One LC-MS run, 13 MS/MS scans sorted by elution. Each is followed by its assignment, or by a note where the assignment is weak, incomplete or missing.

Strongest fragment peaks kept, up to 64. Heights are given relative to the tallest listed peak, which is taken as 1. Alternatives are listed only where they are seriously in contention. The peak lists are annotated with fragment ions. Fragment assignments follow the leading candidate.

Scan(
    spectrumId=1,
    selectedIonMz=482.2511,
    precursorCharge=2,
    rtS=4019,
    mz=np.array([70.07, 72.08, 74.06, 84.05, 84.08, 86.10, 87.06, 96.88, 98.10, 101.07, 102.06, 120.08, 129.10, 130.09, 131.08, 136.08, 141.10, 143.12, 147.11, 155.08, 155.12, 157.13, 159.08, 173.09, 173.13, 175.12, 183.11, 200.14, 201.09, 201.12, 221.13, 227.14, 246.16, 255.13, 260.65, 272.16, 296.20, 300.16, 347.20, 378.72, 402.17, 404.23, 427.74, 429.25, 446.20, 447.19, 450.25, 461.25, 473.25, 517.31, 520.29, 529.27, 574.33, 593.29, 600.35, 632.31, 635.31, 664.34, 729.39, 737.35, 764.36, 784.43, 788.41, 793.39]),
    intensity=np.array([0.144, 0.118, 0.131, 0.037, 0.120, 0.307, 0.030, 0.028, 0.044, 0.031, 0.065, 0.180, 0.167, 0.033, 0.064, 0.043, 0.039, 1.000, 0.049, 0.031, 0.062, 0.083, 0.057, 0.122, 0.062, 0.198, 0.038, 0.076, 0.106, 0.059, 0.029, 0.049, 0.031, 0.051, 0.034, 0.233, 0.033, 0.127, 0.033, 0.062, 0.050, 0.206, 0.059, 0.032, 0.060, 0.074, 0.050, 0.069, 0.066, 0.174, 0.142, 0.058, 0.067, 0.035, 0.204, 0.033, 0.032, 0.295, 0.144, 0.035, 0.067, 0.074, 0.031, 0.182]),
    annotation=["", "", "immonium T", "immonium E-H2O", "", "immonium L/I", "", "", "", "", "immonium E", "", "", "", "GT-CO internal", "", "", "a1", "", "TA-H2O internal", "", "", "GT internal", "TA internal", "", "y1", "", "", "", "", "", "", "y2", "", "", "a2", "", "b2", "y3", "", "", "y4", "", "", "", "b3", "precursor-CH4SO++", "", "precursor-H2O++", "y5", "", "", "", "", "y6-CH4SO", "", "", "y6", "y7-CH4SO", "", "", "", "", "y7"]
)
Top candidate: (cam)-LEM(ox)LGTAR
Estimated confidence: 85%
Lower-ranked matches: none close
Modified residues: carbamidomethylation on the N-terminus and oxidation on M3
Matched intensity: 59%

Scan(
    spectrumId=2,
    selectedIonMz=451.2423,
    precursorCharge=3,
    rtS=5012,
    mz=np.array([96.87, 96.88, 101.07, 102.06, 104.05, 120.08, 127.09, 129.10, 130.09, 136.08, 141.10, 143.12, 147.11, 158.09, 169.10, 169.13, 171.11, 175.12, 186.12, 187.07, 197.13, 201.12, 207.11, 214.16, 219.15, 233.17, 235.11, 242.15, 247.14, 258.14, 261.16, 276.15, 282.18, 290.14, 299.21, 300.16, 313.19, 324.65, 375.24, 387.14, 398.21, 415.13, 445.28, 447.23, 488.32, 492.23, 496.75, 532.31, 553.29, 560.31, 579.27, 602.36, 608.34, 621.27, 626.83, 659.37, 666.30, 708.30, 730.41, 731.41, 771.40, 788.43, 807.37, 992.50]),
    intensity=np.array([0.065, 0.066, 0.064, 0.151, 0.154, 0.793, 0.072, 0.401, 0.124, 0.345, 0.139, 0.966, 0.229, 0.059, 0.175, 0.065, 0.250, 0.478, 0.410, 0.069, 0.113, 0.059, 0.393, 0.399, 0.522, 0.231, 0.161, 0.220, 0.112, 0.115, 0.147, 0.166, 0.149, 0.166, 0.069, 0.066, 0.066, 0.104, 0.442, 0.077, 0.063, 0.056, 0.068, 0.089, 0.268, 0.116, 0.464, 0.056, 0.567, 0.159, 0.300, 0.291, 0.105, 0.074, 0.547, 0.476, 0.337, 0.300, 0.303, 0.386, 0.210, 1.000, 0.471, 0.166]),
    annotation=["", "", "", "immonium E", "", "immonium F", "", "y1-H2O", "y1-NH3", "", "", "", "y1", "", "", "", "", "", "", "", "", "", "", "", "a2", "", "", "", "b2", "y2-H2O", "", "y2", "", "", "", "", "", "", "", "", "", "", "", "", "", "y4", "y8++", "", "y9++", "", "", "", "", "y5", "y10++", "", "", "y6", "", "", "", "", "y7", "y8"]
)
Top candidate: VFIK(cam)VSESEEK
Estimated confidence: 75%
Lower-ranked matches: none close

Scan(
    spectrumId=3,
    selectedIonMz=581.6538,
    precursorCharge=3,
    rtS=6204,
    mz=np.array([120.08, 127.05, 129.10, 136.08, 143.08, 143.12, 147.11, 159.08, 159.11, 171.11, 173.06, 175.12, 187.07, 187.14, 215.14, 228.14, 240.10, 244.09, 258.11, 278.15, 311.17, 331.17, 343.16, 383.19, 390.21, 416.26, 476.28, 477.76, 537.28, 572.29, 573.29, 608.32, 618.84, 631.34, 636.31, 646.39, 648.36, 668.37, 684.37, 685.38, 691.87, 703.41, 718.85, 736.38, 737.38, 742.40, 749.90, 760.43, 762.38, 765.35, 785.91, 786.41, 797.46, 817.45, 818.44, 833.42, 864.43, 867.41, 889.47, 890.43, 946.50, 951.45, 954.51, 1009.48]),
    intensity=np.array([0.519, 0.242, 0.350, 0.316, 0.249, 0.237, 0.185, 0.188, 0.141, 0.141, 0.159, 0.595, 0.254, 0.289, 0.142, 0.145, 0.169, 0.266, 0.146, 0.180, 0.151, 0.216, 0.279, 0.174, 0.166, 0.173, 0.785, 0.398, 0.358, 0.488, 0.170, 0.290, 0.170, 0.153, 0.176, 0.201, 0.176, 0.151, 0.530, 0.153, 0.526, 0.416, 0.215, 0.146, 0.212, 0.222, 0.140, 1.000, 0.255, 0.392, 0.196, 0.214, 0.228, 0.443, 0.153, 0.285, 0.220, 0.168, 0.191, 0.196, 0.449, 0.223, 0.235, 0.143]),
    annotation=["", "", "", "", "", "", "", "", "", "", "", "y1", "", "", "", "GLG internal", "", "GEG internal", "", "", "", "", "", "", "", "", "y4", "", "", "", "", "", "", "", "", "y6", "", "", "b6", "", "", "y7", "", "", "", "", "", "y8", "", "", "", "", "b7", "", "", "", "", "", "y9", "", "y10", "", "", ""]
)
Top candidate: KLE(cam)QAGLGEGGGITTVR
Estimated confidence: 40%
Lower-ranked matches: K(cam)LEQAGLGEGGGITTVR 20%; (cam)-KLEQAGLGEGGGITTVR 10%
These differ only in where the modification sits.

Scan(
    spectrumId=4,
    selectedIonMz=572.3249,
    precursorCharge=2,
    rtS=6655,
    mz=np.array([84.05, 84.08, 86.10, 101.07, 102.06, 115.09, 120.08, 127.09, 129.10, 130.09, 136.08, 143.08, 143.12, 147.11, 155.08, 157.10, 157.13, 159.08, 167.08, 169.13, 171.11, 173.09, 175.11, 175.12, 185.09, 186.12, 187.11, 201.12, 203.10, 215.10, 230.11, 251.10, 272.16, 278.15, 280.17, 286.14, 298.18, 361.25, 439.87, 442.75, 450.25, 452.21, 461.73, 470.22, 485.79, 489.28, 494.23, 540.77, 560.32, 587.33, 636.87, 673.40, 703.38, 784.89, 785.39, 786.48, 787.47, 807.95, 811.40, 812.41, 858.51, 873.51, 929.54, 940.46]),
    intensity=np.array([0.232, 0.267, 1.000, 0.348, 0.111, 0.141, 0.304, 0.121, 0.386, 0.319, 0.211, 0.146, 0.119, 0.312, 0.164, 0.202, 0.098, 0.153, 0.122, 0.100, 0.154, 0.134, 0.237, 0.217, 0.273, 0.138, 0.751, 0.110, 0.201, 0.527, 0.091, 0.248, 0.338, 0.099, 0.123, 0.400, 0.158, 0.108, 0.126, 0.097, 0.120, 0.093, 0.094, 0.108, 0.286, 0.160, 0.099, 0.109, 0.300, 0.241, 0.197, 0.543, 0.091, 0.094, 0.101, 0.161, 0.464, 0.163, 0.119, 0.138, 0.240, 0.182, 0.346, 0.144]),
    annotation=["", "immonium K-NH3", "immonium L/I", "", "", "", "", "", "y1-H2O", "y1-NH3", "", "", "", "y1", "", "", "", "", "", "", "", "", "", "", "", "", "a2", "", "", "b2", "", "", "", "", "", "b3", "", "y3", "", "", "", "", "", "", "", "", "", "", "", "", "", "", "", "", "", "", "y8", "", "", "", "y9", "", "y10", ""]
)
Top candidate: N(deam)VAAGANAITLK
Estimated confidence: 70%
Lower-ranked matches: none close

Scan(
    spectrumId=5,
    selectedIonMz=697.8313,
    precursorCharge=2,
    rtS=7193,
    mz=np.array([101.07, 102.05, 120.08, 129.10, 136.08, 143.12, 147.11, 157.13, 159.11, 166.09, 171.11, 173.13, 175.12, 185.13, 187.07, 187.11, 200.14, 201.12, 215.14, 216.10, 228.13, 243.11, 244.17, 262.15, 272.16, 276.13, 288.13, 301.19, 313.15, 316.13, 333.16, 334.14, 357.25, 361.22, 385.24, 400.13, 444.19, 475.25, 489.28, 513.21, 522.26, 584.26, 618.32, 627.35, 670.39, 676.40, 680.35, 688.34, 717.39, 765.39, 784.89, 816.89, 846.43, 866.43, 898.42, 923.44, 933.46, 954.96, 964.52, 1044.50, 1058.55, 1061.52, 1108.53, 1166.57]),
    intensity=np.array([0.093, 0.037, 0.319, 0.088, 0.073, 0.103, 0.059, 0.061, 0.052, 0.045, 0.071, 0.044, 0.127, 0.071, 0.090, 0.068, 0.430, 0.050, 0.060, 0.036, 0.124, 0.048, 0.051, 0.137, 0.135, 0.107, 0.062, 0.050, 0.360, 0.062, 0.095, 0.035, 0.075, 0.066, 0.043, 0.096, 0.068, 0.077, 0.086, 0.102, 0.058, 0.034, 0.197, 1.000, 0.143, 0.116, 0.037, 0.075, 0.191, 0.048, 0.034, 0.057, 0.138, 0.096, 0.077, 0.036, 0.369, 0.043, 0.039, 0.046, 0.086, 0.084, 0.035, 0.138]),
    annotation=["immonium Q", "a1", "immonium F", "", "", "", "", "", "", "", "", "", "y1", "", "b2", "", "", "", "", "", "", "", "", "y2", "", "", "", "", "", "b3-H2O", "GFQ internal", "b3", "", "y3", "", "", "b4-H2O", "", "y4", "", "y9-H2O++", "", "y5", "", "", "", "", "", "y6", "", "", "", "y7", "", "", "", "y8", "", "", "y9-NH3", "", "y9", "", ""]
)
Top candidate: EGFQSEVEQVSR
Estimated confidence: 99%
Lower-ranked matches: none close
Modified residues: none
Matched intensity: 33%

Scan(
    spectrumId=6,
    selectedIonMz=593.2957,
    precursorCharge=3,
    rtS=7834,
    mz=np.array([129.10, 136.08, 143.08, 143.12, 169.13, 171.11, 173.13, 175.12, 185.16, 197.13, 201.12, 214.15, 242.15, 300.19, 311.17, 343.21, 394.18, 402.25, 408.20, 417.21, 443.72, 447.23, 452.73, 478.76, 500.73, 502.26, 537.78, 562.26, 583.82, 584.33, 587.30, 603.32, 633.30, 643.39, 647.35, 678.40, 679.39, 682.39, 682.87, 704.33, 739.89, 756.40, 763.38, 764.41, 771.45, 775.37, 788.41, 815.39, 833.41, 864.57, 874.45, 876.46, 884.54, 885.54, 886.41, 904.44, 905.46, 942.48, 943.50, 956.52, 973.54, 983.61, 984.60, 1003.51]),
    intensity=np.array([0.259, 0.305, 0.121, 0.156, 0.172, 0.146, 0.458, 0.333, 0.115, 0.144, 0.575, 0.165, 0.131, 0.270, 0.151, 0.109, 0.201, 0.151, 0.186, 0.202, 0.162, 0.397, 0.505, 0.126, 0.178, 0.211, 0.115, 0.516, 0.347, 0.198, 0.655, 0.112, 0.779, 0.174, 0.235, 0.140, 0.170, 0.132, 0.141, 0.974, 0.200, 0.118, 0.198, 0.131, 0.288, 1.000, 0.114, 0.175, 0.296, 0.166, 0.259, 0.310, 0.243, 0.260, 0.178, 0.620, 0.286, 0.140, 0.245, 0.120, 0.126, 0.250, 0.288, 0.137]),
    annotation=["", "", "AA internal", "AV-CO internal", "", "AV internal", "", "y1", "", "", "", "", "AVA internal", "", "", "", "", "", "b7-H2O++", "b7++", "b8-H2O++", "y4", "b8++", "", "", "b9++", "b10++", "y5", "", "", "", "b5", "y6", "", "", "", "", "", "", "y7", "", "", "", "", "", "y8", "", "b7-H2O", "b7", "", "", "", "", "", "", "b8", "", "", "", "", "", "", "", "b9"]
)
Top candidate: M(diox)KTPLTEAVAAADSQGR
Estimated confidence: 85%
Lower-ranked matches: none close
Modified residues: dioxidation on M1
Matched intensity: 43%

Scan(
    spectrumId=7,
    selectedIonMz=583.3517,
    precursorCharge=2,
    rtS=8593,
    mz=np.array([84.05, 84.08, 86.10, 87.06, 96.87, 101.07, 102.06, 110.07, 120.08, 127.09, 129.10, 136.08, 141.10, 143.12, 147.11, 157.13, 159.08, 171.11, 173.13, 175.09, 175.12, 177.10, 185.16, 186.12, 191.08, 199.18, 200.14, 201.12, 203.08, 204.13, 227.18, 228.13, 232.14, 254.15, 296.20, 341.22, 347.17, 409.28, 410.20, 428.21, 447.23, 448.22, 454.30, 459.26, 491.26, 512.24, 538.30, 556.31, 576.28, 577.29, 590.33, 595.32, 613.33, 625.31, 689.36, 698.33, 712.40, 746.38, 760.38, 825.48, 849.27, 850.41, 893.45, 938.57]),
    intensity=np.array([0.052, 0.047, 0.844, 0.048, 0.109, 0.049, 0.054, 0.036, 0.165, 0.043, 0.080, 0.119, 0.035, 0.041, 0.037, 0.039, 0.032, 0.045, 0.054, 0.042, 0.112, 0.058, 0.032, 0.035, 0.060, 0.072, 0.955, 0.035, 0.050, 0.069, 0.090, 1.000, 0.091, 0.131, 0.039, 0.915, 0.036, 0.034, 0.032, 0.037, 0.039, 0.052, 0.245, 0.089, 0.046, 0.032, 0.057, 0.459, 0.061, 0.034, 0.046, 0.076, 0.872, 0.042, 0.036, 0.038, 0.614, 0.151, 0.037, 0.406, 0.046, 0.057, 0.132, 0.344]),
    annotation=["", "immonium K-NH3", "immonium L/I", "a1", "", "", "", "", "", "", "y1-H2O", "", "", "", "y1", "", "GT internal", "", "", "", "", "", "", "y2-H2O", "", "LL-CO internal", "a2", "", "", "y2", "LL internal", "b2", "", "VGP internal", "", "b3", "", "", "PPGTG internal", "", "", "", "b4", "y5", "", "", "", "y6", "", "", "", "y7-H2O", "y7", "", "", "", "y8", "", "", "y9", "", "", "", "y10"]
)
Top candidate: (cam)-GLLLVGPPGTGK
Estimated confidence: 70%
Lower-ranked matches: none close

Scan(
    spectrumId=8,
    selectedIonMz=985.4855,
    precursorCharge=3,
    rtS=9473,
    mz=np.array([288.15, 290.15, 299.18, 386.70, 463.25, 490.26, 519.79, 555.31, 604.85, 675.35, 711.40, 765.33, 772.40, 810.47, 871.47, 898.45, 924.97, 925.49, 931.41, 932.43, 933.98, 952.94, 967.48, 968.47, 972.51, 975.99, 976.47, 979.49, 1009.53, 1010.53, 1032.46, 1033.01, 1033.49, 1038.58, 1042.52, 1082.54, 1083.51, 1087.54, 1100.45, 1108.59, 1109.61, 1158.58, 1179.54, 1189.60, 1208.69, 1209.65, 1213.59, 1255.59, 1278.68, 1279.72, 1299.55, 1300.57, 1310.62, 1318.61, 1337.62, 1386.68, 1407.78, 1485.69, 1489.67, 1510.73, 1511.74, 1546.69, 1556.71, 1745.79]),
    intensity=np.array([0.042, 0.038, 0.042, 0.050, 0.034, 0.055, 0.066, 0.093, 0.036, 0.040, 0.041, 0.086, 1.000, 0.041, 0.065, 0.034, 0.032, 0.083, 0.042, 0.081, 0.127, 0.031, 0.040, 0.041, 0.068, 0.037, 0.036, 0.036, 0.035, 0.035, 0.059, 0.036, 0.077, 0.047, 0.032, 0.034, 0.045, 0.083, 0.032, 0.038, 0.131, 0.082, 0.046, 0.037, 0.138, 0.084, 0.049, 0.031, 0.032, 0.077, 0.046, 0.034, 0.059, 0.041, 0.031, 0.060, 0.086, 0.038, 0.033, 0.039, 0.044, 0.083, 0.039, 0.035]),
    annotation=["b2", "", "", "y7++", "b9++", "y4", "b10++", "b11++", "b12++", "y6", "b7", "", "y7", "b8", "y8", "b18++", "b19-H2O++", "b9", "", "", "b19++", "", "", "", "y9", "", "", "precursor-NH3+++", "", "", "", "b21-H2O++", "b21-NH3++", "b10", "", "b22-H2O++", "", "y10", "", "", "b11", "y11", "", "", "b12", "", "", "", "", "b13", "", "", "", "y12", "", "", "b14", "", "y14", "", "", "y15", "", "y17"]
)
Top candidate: MRPGAVVVDLAVAQGGNC(cam)ADTVPGQTVDR via the M+1 peak
Estimated confidence: 90%
Lower-ranked matches: none close
Modified residues: carbamidomethylation on C18
Matched intensity: 67%

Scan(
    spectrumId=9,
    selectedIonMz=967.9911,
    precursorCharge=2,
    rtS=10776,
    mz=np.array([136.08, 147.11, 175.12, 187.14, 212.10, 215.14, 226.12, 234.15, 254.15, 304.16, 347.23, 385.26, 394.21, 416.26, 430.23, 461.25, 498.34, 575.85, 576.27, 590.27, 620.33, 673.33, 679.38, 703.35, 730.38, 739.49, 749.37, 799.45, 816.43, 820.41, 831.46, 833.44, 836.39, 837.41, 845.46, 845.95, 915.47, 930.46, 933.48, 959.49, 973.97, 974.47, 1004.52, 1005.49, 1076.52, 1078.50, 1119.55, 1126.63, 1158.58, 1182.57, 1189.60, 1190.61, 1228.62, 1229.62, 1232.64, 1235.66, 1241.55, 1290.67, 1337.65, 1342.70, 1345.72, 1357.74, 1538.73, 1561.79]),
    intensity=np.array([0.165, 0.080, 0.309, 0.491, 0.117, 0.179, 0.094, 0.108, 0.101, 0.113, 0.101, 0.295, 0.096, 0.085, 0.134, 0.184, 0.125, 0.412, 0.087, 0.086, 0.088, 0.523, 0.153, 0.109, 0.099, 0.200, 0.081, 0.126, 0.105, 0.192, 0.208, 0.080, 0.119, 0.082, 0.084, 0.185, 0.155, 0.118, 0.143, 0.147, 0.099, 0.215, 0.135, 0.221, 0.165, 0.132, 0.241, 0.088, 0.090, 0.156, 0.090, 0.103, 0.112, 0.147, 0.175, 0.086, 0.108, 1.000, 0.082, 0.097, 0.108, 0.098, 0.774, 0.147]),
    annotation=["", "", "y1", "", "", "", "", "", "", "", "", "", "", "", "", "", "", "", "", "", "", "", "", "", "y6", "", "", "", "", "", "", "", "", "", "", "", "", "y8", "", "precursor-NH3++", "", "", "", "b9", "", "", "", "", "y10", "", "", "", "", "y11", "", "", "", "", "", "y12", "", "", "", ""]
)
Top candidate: FQM(ox)GLIADIQ(deam)APDLETR
Estimated confidence: 15%
Lower-ranked matches: QMLEAAEKEIRTTEER via the M+1 peak 10%; FQM(ox)GLIADIQAPDLETR via the M+1 peak 10%

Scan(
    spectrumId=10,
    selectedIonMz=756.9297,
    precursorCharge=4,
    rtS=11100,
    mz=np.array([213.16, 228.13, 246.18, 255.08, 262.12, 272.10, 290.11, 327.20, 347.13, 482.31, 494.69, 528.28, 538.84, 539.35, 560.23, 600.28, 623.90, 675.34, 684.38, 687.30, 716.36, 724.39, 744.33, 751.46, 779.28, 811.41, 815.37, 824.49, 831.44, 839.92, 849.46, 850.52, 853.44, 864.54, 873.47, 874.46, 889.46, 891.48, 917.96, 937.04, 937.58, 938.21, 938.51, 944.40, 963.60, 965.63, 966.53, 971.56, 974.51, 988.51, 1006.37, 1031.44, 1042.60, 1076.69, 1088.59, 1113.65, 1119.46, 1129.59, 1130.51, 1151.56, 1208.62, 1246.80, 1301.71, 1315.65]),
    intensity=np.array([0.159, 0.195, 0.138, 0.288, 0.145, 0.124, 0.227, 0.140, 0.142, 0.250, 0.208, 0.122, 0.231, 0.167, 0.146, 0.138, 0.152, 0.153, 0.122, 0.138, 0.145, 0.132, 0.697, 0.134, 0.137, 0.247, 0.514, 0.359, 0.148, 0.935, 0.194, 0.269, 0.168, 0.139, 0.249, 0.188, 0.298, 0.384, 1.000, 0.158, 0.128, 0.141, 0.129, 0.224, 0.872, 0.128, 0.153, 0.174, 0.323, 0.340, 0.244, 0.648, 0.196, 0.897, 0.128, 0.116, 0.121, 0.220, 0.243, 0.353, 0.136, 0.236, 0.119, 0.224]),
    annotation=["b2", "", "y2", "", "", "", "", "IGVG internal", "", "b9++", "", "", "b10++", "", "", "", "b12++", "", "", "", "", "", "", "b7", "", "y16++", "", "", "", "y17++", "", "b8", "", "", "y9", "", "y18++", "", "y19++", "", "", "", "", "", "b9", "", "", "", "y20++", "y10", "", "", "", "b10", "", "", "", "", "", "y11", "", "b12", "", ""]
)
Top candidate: VLLGRPDVLIIGVGGGDKIYN(deam)GEEAAAVVK via the M+1 peak
Estimated confidence: 90%
Lower-ranked matches: none close
Modified residues: deamidation on N21
Matched intensity: 44%

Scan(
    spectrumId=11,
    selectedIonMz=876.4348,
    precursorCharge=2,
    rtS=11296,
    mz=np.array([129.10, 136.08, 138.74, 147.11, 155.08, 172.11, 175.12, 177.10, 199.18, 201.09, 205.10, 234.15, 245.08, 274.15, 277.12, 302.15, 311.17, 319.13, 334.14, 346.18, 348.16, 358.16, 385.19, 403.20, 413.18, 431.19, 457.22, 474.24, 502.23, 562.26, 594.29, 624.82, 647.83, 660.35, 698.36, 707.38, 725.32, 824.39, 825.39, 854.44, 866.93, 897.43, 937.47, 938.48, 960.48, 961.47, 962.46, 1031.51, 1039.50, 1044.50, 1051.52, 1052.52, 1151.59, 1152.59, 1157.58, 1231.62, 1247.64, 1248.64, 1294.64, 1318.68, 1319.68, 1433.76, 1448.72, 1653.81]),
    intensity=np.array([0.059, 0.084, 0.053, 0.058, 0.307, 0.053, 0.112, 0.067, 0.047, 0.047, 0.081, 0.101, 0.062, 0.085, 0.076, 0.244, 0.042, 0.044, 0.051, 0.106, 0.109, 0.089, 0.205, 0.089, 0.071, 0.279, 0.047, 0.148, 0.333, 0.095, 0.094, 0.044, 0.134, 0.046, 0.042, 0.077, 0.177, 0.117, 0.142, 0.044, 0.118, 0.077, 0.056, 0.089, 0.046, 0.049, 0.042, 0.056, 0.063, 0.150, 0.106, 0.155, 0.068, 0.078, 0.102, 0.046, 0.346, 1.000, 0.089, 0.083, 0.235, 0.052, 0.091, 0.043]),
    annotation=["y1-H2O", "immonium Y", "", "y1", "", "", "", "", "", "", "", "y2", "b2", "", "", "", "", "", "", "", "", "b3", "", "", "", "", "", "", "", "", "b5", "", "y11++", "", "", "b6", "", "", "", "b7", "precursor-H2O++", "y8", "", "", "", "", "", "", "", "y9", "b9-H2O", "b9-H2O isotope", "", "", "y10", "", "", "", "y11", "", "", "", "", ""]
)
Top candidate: EDLVHLFSQYGEVSK via the M+1 peak
Estimated confidence: 99%
Lower-ranked matches: none close
Modified residues: none
Matched intensity: 22%

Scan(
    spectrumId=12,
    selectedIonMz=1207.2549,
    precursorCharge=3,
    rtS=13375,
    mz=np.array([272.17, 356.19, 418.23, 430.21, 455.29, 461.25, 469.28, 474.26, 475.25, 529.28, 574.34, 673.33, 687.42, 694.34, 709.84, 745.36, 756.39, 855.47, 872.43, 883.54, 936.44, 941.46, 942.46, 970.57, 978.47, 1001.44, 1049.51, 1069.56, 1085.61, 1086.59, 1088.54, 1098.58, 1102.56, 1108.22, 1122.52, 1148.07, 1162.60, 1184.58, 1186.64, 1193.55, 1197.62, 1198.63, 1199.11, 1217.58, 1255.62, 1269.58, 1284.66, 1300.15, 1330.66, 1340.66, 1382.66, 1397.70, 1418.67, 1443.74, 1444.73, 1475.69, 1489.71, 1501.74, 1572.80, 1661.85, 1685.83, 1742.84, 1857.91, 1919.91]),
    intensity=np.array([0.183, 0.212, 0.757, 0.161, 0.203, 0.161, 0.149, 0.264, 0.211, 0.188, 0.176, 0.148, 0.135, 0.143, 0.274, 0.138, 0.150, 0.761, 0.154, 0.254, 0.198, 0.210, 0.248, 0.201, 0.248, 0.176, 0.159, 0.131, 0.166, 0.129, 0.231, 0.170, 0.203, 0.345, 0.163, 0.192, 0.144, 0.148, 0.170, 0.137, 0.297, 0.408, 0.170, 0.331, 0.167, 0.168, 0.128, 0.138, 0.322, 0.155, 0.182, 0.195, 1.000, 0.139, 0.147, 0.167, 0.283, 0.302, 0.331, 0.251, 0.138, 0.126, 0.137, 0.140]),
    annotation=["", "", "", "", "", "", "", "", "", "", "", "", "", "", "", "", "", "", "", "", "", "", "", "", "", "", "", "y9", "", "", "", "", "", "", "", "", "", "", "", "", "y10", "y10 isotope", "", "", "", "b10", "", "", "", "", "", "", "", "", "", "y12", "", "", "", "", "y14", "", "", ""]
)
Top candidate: HWLTM(ox)AEPTWPAVHYPPIDYQDIIYYSAPK via the M+1 peak
Estimated confidence: 20%
Lower-ranked matches: HWLTMAEPTW(ox)PAVHYPPIDYQDIIYYSAPK via the M+1 peak 5%; HW(ox)LTMAEPTWPAVHYPPIDYQDIIYYSAPK via the M+1 peak 5%
These differ only in where the modification sits.

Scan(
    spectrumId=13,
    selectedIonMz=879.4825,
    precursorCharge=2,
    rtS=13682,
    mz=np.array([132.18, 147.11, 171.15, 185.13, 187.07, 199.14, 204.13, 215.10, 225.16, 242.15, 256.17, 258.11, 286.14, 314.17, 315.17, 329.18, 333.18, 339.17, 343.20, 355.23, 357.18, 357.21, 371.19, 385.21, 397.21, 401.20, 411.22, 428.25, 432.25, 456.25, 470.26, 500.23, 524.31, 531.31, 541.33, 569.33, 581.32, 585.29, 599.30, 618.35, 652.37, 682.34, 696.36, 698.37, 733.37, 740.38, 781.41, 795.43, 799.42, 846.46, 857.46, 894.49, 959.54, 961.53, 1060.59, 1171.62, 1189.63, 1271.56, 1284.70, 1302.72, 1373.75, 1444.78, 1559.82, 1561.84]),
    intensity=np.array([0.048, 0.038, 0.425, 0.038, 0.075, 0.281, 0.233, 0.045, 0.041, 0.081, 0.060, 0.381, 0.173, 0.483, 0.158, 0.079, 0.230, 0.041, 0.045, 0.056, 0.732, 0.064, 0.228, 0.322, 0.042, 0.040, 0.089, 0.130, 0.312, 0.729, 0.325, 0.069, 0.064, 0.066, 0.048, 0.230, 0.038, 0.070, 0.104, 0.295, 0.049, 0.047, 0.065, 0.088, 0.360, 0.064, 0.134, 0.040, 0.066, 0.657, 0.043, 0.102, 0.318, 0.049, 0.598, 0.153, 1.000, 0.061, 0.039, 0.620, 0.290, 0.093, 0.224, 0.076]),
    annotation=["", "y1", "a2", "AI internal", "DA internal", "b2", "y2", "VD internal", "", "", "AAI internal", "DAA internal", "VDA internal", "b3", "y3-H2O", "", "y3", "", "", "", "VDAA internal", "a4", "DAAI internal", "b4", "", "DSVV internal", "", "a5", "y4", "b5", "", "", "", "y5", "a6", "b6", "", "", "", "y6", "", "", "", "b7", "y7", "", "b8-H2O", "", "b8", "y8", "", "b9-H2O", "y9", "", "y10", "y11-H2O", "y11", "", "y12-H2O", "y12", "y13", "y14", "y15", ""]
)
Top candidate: VVDAAIETIIDSVVEGK
Estimated confidence: 99%
Lower-ranked matches: none close
Modified residues: none
Matched intensity: 86%

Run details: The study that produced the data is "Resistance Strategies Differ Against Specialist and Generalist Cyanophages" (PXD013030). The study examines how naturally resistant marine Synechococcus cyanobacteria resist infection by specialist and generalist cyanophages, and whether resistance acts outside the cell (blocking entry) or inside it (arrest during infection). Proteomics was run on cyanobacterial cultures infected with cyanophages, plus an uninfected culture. Sample conditions: organism: Synechococcus; treatment: cyanophage infection. Peptides were produced with trypsin as the protease. Fragmentation: HCD; instrument: Q Exactive.